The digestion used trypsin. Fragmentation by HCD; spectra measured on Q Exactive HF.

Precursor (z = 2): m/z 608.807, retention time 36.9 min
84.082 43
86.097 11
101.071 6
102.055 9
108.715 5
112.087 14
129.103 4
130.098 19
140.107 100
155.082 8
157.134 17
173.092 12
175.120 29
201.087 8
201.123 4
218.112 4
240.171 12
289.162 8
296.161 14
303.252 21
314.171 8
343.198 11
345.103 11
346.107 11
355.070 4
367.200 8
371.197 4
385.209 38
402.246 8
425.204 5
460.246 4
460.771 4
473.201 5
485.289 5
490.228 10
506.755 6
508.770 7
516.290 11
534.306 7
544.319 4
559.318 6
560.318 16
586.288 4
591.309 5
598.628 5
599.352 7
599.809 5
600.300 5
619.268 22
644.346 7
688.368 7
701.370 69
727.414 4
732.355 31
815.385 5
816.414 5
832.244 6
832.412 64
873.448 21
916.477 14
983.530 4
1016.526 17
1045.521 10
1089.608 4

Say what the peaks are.
86.10 → imm. L/I
101.07 → imm. Q
102.06 → imm. E
112.09 → imm. R-NH3
173.09 → a2
175.12 → y1
201.09 → b2
289.16 → y2
367.20 → b3-H2O
385.21 → b3
402.25 → y3
508.77 → y8++
516.29 → y4
599.81 → p-H2O++
600.30 → p-NH3++
644.35 → y5
701.37 → y6
832.41 → y7
1016.53 → y8

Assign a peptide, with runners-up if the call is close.
#1 AEK(prop)MGQNLNR	highly likely, 90%

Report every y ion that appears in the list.
y1, y2, y3, y4, y5, y6, y7 and y8.